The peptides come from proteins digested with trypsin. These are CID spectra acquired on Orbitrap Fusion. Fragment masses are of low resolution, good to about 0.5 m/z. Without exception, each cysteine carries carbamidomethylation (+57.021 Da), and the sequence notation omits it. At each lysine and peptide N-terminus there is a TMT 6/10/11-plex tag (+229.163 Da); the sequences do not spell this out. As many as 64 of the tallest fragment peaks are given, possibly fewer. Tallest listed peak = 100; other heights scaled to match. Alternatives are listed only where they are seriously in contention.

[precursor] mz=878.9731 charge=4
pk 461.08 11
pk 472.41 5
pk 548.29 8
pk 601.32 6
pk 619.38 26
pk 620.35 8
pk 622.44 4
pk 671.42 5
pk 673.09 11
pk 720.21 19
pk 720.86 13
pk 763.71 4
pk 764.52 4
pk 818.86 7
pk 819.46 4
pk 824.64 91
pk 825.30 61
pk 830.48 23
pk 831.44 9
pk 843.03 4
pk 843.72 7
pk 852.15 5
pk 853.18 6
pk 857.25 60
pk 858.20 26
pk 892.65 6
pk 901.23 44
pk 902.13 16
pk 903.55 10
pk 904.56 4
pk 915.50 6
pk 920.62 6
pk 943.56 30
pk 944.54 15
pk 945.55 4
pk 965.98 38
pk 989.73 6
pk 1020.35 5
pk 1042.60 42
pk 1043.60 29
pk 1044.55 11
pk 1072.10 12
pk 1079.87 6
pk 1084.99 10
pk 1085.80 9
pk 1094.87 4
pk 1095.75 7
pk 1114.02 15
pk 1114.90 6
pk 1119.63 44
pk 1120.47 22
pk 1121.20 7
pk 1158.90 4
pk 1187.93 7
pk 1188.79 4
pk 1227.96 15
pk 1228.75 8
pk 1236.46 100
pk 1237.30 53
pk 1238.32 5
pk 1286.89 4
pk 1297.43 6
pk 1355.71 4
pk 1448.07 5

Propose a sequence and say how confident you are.
ACSAPGGLVPSEKPPMMPQAQPAIPRPNR
Probability: 0.99

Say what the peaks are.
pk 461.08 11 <y8++>
pk 472.41 5 <unknown>
pk 548.29 8 <b3>
pk 601.32 6 <unknown>
pk 619.38 26 <b4>
pk 620.35 8 <b4 isotope>
pk 622.44 4 <y5-NH3>
pk 671.42 5 <unknown>
pk 673.09 11 <y12++>
pk 720.21 19 <y17+++>
pk 720.86 13 <unknown>
pk 763.71 4 <unknown>
pk 764.52 4 <unknown>
pk 818.86 7 <unknown>
pk 819.46 4 <unknown>
pk 824.64 91 <y20+++>
pk 825.30 61 <unknown>
pk 830.48 23 <b7>
pk 831.44 9 <b7 isotope>
pk 843.03 4 <unknown>
pk 843.72 7 <unknown>
pk 852.15 5 <unknown>
pk 853.18 6 <unknown>
pk 857.25 60 <b13++>
pk 858.20 26 <unknown>
pk 892.65 6 <unknown>
pk 901.23 44 <y16++>
pk 902.13 16 <unknown>
pk 903.55 10 <y8-NH3>
pk 904.56 4 <y8-NH3 isotope>
pk 915.50 6 <a8>
pk 920.62 6 <y8>
pk 943.56 30 <b8>
pk 944.54 15 <b8 isotope>
pk 945.55 4 <unknown>
pk 965.98 38 <y25+++>
pk 989.73 6 <unknown>
pk 1020.35 5 <unknown>
pk 1042.60 42 <b9>
pk 1043.60 29 <b9 isotope>
pk 1044.55 11 <unknown>
pk 1072.10 12 <unknown>
pk 1079.87 6 <y17++>
pk 1084.99 10 <b17++>
pk 1085.80 9 <unknown>
pk 1094.87 4 <unknown>
pk 1095.75 7 <unknown>
pk 1114.02 15 <b28+++>
pk 1114.90 6 <unknown>
pk 1119.63 44 <y10>
pk 1120.47 22 <y10 isotope>
pk 1121.20 7 <unknown>
pk 1158.90 4 <unknown>
pk 1187.93 7 <y19++>
pk 1188.79 4 <unknown>
pk 1227.96 15 <unknown>
pk 1228.75 8 <unknown>
pk 1236.46 100 <y20++>
pk 1237.30 53 <unknown>
pk 1238.32 5 <unknown>
pk 1286.89 4 <unknown>
pk 1297.43 6 <b21++>
pk 1355.71 4 <b12>
pk 1448.07 5 <y25++>